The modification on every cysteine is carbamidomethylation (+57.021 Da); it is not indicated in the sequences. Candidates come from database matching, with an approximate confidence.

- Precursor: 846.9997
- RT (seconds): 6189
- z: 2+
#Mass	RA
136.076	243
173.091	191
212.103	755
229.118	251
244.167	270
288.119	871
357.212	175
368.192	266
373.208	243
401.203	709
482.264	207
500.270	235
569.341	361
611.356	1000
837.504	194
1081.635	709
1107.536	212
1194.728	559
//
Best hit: TADLVIGSVLIPGAAAPK 90%
Modifications: none | Theoretical neutral mass: 1691.9822 Da | Precursor mass error: +1.6 ppm | Intensity explained: 62% | Bonds covered: 7 of 17 | Precursor neutral mass: 1691.985 Da
Marked peaks:
- y2, 244.167
- y7, 611.356
- y9, 837.504
- b2, 173.091
- b3, 288.119
- b4, 401.203
- b5, 500.270
- b5-H2O, 482.264
- a4, 373.208
- internal-DL, 229.118
- internal-VIGS, 357.212
- internal-PGAAA, 368.192

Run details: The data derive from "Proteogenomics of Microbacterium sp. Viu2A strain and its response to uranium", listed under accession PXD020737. Species: Microbacterium sp. Sample details: strain: Viu2A. The sample was digested using trypsin. Spectra from Q Exactive HF.